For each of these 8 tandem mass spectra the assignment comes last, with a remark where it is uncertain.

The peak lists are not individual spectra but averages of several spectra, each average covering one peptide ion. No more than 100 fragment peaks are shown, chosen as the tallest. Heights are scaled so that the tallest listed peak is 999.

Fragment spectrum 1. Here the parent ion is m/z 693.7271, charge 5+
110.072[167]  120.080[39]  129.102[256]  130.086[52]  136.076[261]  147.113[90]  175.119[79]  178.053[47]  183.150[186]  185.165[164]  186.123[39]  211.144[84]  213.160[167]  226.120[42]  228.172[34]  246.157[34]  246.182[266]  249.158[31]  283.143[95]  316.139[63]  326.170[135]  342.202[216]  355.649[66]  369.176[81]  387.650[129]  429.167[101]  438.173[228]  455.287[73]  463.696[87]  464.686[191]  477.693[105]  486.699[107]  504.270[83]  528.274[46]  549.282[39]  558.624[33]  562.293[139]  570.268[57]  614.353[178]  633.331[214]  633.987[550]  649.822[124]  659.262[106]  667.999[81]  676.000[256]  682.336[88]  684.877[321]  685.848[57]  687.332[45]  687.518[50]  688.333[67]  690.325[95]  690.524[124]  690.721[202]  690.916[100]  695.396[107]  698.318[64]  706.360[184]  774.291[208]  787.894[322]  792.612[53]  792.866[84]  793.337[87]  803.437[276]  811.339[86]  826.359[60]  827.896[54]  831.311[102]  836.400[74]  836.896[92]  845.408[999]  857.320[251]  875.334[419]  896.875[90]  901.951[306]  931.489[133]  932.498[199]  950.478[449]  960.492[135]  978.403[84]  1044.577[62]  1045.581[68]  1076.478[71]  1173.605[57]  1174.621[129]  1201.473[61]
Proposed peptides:
1) VRC[+57.0215]M[+15.9949]KM[+15.9949]AM[+15.9949]HGVDTPIDYLNSHGTSTPVGDVK | very likely, 90%
Stretches of unproven order: V1-T13, N19-S20, G22-T25, P26-D29
Peak identities: 110.072 (imm(H)); 120.080 (b(2)-NH3(2+)); 129.102 (y(1)-H2O); 130.086 (y(1)-NH3); 136.076 (imm(Y)); 147.113 (y(1)); 228.172 (y(2)-H2O); 246.182 (y(2)); 326.170 (int PID); 369.176 (int PVGD); 549.282 (y(11)(2+)); 614.353 (y(6)); 633.987 (y(18)(3+)); 649.822 (y(13)(2+)); 690.325 (precursor-NH3(5+)); 690.524 (precursor-NH3(5+) isotope); 690.721 (precursor-NH3(5+) 2nd isotope); 690.916 (precursor-NH3(5+) 3rd isotope); 706.360 (y(14)(2+)); 787.894 (y(15)(2+)); 836.400 (y(16)-H2O(2+)); 836.896 (y(16)-NH3(2+)); 845.408 (y(16)(2+)); 901.951 (y(17)(2+)); 950.478 (y(18)(2+)); 960.492 (y(10))

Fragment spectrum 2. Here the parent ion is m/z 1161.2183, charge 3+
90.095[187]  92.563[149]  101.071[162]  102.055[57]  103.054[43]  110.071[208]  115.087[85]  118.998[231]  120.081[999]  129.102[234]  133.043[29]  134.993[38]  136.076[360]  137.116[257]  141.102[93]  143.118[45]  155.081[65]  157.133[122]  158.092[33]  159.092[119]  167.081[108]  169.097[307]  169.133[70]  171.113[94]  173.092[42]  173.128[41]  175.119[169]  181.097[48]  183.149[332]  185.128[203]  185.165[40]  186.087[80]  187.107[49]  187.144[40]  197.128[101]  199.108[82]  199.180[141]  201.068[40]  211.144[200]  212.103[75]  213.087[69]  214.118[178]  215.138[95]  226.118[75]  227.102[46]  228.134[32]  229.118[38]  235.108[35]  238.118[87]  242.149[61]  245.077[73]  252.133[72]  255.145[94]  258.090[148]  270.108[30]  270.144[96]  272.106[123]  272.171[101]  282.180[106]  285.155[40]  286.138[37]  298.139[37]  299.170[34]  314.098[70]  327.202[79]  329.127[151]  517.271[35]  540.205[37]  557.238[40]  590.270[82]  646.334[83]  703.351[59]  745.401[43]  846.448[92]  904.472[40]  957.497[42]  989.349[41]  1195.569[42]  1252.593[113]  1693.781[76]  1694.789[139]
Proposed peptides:
1) VNLIGEHTDYN[+0.9840]DGFVLPC[+57.0215]AIDYQTVISCAPR | very likely, 90%
Stretches of unproven order: V1-N2, I4-I20, D21-Q23, I26-A29
Peak identities: 101.071 (imm(Q)); 102.055 (imm(E)); 110.071 (imm(H)); 120.081 (imm(F)); 133.043 (imm(C(cam))); 136.076 (imm(Y)); 158.092 (y(1)-NH3); 175.119 (y(1)); 214.118 (b(2)); 255.145 (y(2)-NH3); 272.106 (int CAP); 272.171 (y(2)); 327.202 (b(3)); 329.127 (int PC[+57.0215]A); 557.238 (int PC[+57.0215]AID); 646.334 (y(6)); 745.401 (y(7)); 846.448 (y(8)); 1252.593 (y(11))

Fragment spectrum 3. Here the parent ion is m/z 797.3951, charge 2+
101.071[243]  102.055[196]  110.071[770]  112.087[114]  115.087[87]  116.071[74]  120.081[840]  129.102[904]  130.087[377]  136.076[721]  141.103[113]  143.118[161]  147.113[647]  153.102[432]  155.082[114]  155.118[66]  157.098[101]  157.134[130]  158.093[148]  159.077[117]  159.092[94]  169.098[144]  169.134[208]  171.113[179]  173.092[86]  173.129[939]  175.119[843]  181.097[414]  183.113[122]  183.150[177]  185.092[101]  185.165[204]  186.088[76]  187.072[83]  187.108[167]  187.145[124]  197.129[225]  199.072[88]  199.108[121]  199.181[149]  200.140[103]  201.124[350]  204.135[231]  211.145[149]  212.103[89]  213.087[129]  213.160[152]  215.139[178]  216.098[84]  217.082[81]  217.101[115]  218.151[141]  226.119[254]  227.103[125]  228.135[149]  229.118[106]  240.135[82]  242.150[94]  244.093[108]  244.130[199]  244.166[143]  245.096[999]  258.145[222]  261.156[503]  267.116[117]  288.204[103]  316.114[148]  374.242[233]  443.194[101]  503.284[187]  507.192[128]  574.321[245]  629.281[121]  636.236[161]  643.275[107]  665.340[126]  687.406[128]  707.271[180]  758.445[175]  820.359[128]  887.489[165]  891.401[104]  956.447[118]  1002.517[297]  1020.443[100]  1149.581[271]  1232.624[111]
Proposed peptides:
1) TVPM[+15.9949]FN[+0.9840]EALAELNK | near certain, 99%
Stretches of unproven order: T1-V2, P3-M4
Peak identities: 102.055 (imm(E)); 120.081 (imm(F)); 129.102 (y(1)-H2O); 130.087 (y(1)-NH3); 147.113 (y(1)); 173.129 (a(2)); 183.113 (b(2)-H2O); 201.124 (b(2)); 244.130 (y(2)-NH3); 261.156 (y(2)); 316.114 (int N[+0.9840]EA); 374.242 (y(3)); 503.284 (y(4)); 507.192 (int PM[+15.9949]FN[+0.9840]); 574.321 (y(5)); 636.236 (int PM[+15.9949]FN[+0.9840]E); 687.406 (y(6)); 707.271 (int PM[+15.9949]FN[+0.9840]EA); 758.445 (y(7)); 887.489 (y(8)); 1002.517 (y(9)); 1149.581 (y(10)); 1232.624 (y(11)-CH4SO)

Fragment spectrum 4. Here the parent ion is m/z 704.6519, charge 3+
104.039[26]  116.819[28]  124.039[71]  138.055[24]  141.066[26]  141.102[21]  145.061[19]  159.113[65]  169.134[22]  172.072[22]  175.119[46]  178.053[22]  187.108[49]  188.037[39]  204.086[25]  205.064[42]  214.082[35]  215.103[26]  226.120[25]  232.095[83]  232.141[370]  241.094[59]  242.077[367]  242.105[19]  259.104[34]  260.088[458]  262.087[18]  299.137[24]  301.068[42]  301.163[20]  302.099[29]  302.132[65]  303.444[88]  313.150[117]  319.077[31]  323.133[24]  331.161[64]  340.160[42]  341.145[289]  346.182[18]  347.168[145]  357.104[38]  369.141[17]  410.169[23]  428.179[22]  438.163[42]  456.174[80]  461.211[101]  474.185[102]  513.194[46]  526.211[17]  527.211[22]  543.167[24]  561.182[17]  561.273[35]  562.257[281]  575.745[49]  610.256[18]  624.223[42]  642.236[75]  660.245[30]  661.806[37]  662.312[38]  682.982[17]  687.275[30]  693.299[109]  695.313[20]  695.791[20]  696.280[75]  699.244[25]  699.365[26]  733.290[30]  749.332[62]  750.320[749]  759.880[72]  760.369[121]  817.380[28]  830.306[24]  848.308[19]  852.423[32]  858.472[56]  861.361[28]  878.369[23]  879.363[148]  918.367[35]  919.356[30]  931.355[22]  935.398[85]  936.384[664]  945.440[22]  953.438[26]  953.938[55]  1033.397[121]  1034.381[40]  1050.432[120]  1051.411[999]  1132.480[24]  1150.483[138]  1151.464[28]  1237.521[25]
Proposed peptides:
1) VQYQGKNGSVDGEGMTNN[+0.9840]GR | near certain, 98%
Stretches of unproven order: V1-G8
Peak identities: 145.061 (int GS); 159.113 (int SV-CO); 172.072 (int NG); 175.119 (y(1)); 187.108 (int SV); 215.103 (int VD); 232.141 (y(2)); 241.094 (int NGS-H2O); 259.104 (int NGS); 302.099 (int DGE); 302.132 (int SVD); 347.168 (y(3)); 461.211 (y(4)); 526.211 (y(10)(2+)); 562.257 (y(5)); 575.745 (y(11)(2+)); 610.256 (y(12)-H2O(2+)); 693.299 (y(6)); 695.791 (y(14)-H2O(2+)); 696.280 (y(14)-NH3(2+)); 733.290 (y(7)-NH3); 750.320 (y(7)); 879.363 (y(8)); 918.367 (y(9)-H2O); 919.356 (y(9)-NH3); 936.384 (y(9)); 945.440 (b(9)-NH3); 1033.397 (y(10)-H2O); 1034.381 (y(10)-NH3); 1051.411 (y(10)); 1150.483 (y(11)); 1237.521 (y(12))

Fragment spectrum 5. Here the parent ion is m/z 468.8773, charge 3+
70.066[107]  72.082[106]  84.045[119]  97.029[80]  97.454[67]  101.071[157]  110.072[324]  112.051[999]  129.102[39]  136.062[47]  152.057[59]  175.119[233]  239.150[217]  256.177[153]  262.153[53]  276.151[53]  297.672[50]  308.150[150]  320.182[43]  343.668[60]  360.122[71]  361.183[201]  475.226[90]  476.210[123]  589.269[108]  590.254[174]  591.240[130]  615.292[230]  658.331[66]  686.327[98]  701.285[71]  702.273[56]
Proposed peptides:
1) VRPDM[+15.9949]AQN[+0.9840]N[+0.9840]ADR | near certain, 99%
Stretches of unproven order: V1-R2, P3-M5, A10-D11
Peak identities: 70.066 (imm(P)); 72.082 (imm(V)); 84.045 (imm(Q-NH3)); 101.071 (imm(Q)); 175.119 (y(1)); 239.150 (b(2)-NH3); 256.177 (b(2)); 308.150 (b(5)(2+)); 343.668 (b(6)(2+)); 360.122 (int PDM[+15.9949]); 361.183 (y(3)); 476.210 (y(4)); 591.240 (y(5)); 615.292 (b(5)); 658.331 (a(6)); 686.327 (b(6)); 701.285 (y(6)-H2O); 702.273 (y(6)-NH3)

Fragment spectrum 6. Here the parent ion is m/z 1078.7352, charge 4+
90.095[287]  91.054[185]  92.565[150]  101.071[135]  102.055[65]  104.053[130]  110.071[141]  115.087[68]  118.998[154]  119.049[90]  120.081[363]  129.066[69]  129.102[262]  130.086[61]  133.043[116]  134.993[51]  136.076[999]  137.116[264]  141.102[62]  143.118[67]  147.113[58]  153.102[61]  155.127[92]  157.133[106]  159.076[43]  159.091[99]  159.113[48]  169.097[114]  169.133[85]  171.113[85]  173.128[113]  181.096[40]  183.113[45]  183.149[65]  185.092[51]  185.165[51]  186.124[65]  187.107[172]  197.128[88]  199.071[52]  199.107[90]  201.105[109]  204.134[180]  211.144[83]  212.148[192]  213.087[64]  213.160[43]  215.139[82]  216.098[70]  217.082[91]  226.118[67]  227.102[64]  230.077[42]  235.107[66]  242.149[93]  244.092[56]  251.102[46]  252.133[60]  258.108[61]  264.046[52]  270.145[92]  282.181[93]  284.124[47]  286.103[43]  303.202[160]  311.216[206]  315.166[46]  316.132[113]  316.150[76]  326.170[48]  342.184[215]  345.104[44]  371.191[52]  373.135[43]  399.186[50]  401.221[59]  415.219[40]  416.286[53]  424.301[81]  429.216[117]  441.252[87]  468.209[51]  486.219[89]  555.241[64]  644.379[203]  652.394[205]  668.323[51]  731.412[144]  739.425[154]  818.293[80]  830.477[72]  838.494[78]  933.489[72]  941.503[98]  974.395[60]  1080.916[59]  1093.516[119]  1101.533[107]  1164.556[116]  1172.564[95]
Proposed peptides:
1) VSIDTSSLQYENDDLM[+15.9949]RPDFNNDDYAIAC[+57.0215]CVSPMIVGK | very likely, 90%
Stretches of unproven order: V1-S2, I3-D4, T5-I27, P33-M34
Peak identities: 101.071 (imm(Q)); 102.055 (imm(E)); 104.053 (imm(M)); 120.081 (imm(F)); 129.102 (y(1)-H2O); 130.086 (y(1)-NH3); 133.043 (imm(C(cam))); 136.076 (imm(Y)); 147.113 (y(1)); 159.113 (a(2)); 169.097 (b(2)-H2O); 186.124 (y(2)-H2O); 187.107 (b(2)); 204.134 (y(2)); 282.181 (b(3)-H2O); 303.202 (y(3)); 316.132 (int SPM); 316.150 (int SID); 342.184 (int PMI); 345.104 (int NDD); 401.221 (int MIVG); 415.219 (b(4)); 416.286 (y(4)); 429.216 (int SPMI); 441.252 (int PMIV); 644.379 (y(6)); 731.412 (y(7)); 830.477 (y(8)); 933.489 (y(9)); 1093.516 (y(10)); 1164.556 (y(11))

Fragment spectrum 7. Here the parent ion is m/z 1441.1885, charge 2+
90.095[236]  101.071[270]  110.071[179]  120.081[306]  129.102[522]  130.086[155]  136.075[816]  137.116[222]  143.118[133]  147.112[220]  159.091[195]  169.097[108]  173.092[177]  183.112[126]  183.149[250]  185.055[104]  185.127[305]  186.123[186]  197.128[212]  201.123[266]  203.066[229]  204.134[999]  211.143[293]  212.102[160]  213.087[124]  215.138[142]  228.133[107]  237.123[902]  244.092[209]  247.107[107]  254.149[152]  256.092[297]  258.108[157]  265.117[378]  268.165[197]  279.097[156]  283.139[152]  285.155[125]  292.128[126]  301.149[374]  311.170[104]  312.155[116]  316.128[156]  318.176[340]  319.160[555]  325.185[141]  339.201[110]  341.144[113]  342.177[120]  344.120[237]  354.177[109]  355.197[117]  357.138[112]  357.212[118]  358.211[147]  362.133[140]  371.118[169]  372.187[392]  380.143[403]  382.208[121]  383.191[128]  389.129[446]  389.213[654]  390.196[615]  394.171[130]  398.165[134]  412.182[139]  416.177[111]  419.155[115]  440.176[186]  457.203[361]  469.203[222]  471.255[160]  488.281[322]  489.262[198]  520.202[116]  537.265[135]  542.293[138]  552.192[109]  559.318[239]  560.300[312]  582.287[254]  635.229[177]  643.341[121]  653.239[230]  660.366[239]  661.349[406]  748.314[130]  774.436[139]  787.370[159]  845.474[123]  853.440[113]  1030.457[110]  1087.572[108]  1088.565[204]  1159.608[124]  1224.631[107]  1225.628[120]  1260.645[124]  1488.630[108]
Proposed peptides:
1) TYDSADLN[+0.9840]GGNLQTGLTAGGEALTAVAN[+0.9840]GK | likely, 75%
2) TYDSADLNGGN[+0.9840]LQTGLTAGGEALTAVAN[+0.9840]GK | long shot, 25%
Peak identities (top candidate): 101.071 (imm(Q)); 129.102 (y(1)-H2O); 130.086 (y(1)-NH3); 136.075 (imm(Y)); 147.112 (y(1)); 186.123 (y(2)-H2O); 204.134 (y(2)); 237.123 (a(2)); 244.092 (int GGE); 247.107 (b(2)-H2O); 258.108 (int GEA); 265.117 (b(2)); 285.155 (int GNL); 301.149 (y(3)-H2O); 319.160 (y(3)); 342.177 (int GGNL); 344.120 (int N[+0.9840]GGN); 357.212 (int ALTA); 362.133 (b(3)-H2O); 372.187 (y(4)-H2O); 380.143 (b(3)); 389.129 (int DSAD); 390.196 (y(4)); 489.262 (y(5)); 520.202 (b(5)-H2O); 560.300 (y(6)); 635.229 (b(6)-H2O); 643.341 (y(7)-H2O); 653.239 (b(6)); 661.349 (y(7)); 748.314 (b(7)-H2O); 774.436 (y(8)); 845.474 (y(9)); 1088.565 (y(12)); 1260.645 (y(14))

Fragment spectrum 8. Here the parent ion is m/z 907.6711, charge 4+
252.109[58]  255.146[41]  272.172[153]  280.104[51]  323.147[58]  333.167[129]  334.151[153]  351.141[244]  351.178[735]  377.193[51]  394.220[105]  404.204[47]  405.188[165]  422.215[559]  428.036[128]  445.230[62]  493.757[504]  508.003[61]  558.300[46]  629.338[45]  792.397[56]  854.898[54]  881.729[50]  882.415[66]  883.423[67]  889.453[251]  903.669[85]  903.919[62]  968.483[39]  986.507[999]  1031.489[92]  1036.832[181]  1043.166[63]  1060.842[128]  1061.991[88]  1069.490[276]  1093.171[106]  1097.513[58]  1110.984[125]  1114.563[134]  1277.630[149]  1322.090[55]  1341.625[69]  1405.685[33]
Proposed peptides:
1) VNHAPANAQEHEAARPS[+79.9663]PQHQYQPPYASAQPR | very likely, 90%
Stretches of unproven order: V1-H3, P5-H20, S28-Q30, P31-R32
Peak identities: 252.109 (int NH); 255.146 (y(2)-NH3); 272.172 (y(2)); 323.147 (int NHA); 333.167 (b(3)-H2O); 334.151 (b(3)-NH3); 351.178 (b(3)); 377.193 (int HAPA); 394.220 (a(4)); 404.204 (b(4)-H2O); 405.188 (b(4)-NH3); 422.215 (b(4)); 445.230 (y(8)(2+)); 493.757 (y(9)(2+)); 558.300 (y(5)); 629.338 (y(6)); 792.397 (y(7)); 889.453 (y(8)); 986.507 (y(9)); 1069.490 (y(28)(3+)); 1093.171 (y(29)(3+)); 1114.563 (y(10)); 1277.630 (y(11)); 1405.685 (y(12))

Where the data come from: Organism: Escherichia coli. Tandem mass spectra were obtained by HCD.